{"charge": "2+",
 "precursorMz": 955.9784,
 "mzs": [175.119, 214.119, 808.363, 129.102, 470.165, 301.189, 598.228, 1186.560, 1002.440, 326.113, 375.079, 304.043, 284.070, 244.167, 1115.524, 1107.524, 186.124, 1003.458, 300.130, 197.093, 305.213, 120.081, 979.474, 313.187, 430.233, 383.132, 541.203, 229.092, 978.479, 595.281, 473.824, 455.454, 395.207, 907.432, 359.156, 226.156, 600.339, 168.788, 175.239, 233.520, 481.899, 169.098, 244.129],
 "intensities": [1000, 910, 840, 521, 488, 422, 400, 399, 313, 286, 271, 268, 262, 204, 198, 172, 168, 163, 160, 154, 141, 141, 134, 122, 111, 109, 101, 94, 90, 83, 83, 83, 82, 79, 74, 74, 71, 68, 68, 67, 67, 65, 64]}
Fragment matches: y1 at 175.119, a2 at 186.124, b2-NH3 at 197.093, b2 at 214.119, int. NGG at 229.092, int. NGGA at 300.130, b3 at 313.187, y2 at 326.113, y3 at 383.132, y4 at 470.165, y5 at 541.203, b7-NH3 at 595.281, y6 at 598.228, y8 at 808.363, y10 at 1002.440, y11 at 1115.524, y12 at 1186.560
What it could be:
1. VNVNGGAIAIGHPIGASGC[+47.9847]R (prob. 0.90)
Modifications: trioxidation on C19 | Molecular formula: C78H131N27O27S | Calculated mass: 1909.9428 Da | Bonds covered: 12 of 19 | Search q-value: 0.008 | Protein match: Acetyl-CoA acetyltransferase (phaA, P14611) | Measured neutral mass: 1909.942 Da

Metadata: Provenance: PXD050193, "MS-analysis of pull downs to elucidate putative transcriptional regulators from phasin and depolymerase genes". The sample originates from Cupriavidus necator H16. Sample details: strain: Re2058/pCB113 (derived from H16); material: promoter pull-down eluate from crude protein extract; medium: mineral salts medium with canola oil and urea; treatment: promoter DNA pull-down. Enzyme used for proteolysis: trypsin. Acquisition was done on Q Exactive HF. These are deconvoluted peaks, so an ion of higher charge, the precursor included, can appear at its 1+ m/z.